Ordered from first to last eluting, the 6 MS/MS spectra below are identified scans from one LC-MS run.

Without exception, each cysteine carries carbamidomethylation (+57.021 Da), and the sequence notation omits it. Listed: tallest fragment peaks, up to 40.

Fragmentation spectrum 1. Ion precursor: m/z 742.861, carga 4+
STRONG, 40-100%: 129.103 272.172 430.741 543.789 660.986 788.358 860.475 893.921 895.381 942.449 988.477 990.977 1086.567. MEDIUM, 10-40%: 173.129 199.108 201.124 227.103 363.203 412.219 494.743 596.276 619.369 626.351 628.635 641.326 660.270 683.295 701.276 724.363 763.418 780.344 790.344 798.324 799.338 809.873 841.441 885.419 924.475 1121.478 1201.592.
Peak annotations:
* 272.172 = y2+ +PR
* 619.369 = y5+ +PHL
* 763.418 = y7+ +SG
* 860.475 = y8+ +P
* 430.741 = y8++
* 1086.567 = y10+ +PE
* 543.789 = y10++
* 1201.592 = y11+ +D
* 809.873 = y16++
* 893.921 = y18++ +PA
* 942.449 = y19++ +P
* 628.635 = y19+++
* 990.977 = y20++ +P
* 660.986 = y20+++
* 201.124 = b2+ +SI
* 626.351 = b6+
* 841.441 = b8+ +SQ
* 988.477 = b9+ +M[Oxidation]
* 494.743 = b9++
* 412.219 = b8-H2O++
* 924.475 = b9-CH4SO+
* 173.129 = a2+
* 199.108 = internal-PE-CO
* 227.103 = internal-PE
* 363.203 = internal-PPPA
* 660.270 = internal-PEASQM[Oxidation]
Suggested sequence: SIKPEASQM[Oxidation]PPPAGGTSDDPEPSGPHLPR
Confidence in the match: 90%
Theoretical neutral mass: 2967.4032 Da | Explained intensity: 73% | Source protein: Epithelial sodium channel subunit delta (SCNN1D, P51172)

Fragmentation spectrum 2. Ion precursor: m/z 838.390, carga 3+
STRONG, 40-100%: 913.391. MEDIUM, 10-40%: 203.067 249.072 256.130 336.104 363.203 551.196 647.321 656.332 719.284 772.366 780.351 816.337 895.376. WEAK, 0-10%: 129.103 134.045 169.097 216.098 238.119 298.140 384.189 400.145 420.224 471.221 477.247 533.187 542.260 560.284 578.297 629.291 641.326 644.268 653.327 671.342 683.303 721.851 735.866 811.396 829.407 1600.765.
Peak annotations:
* 134.045 = y1+ +D
* 249.072 = y2+ +D
* 336.104 = y3+ +S
* 551.196 = y6+ +GGT
* 719.284 = y8+ +PA
* 816.337 = y9+ +P
* 913.391 = y10+ +P
* 256.130 = b3+ +ASP
* 471.221 = b6+ +ASG
* 542.260 = b7+ +A
* 629.291 = b8+ +S
* 829.407 = b10+ +SI
* 671.342 = b15++
* 1600.765 = b17+ +QM
* 533.187 = y6-H2O+
* 895.376 = y10-H2O+
* 238.119 = b3-H2O+
* 811.396 = b10-H2O+
* 169.097 = internal-PA
* 203.067 = internal-SD
* 216.098 = internal-SQ
* 298.140 = internal-PEA
* 363.203 = internal-PPPA
* 384.189 = internal-PASGA
* 420.224 = internal-PPPAG
* 477.247 = internal-PPPAGG
* 644.268 = internal-PEASQM
Suggested sequence: ASPASGASSIKPEASQMPPPAGGTSDD
Confidence in the match: 98%
Theoretical neutral mass: 2512.1388 Da | Explained intensity: 75% | Source protein: Epithelial sodium channel subunit delta (SCNN1D, P51172)

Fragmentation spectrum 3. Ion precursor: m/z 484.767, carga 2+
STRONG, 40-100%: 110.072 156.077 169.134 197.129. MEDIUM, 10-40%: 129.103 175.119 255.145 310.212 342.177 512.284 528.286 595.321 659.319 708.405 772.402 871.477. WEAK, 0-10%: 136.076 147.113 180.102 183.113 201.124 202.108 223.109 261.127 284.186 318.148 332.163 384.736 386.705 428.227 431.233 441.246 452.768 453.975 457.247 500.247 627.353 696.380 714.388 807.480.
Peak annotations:
* 156.077 = y1+ +H
* 255.145 = y2+ +V
* 342.177 = y3+ +S
* 441.246 = y4+ +V
* 512.284 = y5+ +A
* 659.319 = y6+ +M[Oxidation]
* 772.402 = y7+ +L
* 386.705 = y7++
* 871.477 = y8+ +V
* 197.129 = b2+ +PV
* 310.212 = b3+ +L
* 457.247 = b4+ +M[Oxidation]
* 528.286 = b5+ +A
* 627.353 = b6+ +V
* 714.388 = b7+ +S
* 595.321 = y6-CH4SO+
* 708.405 = y7-CH4SO+
* 696.380 = b7-H2O+
* 169.134 = a2+
* 452.768 = parent-CH4SO++
* 261.127 = internal-LM[Oxidation]
* 318.148 = internal-M[Oxidation]AV
* 332.163 = internal-LM[Oxidation]A
* 431.233 = internal-VLM[Oxidation]A
* 110.072 = imm(H)
Suggested sequence: PVLM[Oxidation]AVSVH
Confidence in the match: 99%
Theoretical neutral mass: 967.5161 Da | Explained intensity: 84% | Source protein: Epithelial sodium channel subunit delta (SCNN1D, P51172)

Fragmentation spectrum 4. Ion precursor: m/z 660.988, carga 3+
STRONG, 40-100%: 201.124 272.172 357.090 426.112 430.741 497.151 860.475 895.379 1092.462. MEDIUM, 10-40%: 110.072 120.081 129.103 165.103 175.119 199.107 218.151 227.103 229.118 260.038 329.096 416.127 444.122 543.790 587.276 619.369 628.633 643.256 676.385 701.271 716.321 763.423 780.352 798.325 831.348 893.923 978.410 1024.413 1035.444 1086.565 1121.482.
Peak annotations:
* 175.119 = y1+ +R
* 272.172 = y2+ +P
* 619.369 = y5+ +PHL
* 676.385 = y6+ +G
* 763.423 = y7+ +S
* 860.475 = y8+ +P
* 430.741 = y8++
* 1086.565 = y10+ +PE
* 543.790 = y10++
* 893.923 = y18++
* 628.633 = y19+++ +P
* 780.352 = b9+
* 895.379 = b10+ +D
* 1121.482 = b12+ +PE
* 199.107 = internal-PE-CO
* 227.103 = internal-PE
* 110.072 = imm(H)
Suggested sequence: PPPAGGTSDDPEPSGPHLPR
Confidence in the match: 90%
Theoretical neutral mass: 1979.9337 Da | Explained intensity: 45% | Source protein: Epithelial sodium channel subunit delta (SCNN1D, P51172)

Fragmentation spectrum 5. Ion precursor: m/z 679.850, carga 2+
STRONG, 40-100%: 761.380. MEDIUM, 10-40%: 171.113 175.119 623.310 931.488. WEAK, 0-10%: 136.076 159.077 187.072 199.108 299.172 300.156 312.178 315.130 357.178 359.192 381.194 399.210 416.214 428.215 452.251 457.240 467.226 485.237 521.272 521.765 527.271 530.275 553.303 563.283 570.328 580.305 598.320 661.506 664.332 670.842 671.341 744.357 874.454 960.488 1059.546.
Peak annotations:
* 175.119 = y1+ +R
* 312.178 = y2+ +H
* 399.210 = y3+ +S
* 527.271 = y4+ +Q
* 664.332 = y5+ +H
* 761.380 = y6+ +P
* 381.194 = y6++
* 931.488 = y8+ +GL
* 1059.546 = y9+ +Q
* 530.275 = y9++
* 623.310 = y11++ +GE
* 171.113 = b2+ +LG
* 300.156 = b3+ +E
* 428.215 = b4+ +Q
* 485.237 = b5+ +G
* 598.320 = b6+ +L
* 960.488 = b9+ +PHQ
* 744.357 = y6-NH3+
* 457.240 = y8-H2O++
* 521.272 = y9-H2O++
* 521.765 = y9-NH3++
* 467.226 = b5-H2O+
* 580.305 = b6-H2O+
* 570.328 = a6+
* 670.842 = parent-H2O++
* 671.341 = parent-NH3++
* 159.077 = internal-GE-CO
* 187.072 = internal-GE
* 299.172 = internal-QGL
* 315.130 = internal-GEQ
Suggested sequence: LGEQGLPHQSHR
Confidence in the match: 99%
Theoretical neutral mass: 1357.6851 Da | Explained intensity: 87% | Source protein: Epithelial sodium channel subunit delta (SCNN1D, P51172)

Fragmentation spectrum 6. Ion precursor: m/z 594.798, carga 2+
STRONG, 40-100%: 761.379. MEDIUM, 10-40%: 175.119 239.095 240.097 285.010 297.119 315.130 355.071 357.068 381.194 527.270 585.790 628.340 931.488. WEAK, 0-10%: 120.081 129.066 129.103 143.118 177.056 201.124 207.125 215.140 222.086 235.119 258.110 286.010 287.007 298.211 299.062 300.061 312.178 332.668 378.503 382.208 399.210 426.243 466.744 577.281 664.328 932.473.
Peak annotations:
* 175.119 = y1+ +R
* 312.178 = y2+ +H
* 399.210 = y3+ +S
* 527.270 = y4+ +Q
* 664.328 = y5+ +H
* 332.668 = y5++
* 761.379 = y6+ +P
* 381.194 = y6++
* 931.488 = y8+ +GL
* 258.110 = b2+ +EQ
* 315.130 = b3+ +G
* 240.097 = b2-H2O+
* 297.119 = b3-H2O+
* 585.790 = parent-H2O++
* 207.125 = internal-PH-CO
* 235.119 = internal-PH
Suggested sequence: EQGLPHQSHR
Confidence in the match: 99%
Theoretical neutral mass: 1187.5796 Da | Explained intensity: 62% | Source protein: Epithelial sodium channel subunit delta (SCNN1D, P51172)

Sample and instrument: The specimen is from Homo sapiens. Precursor fragmentation: HCD.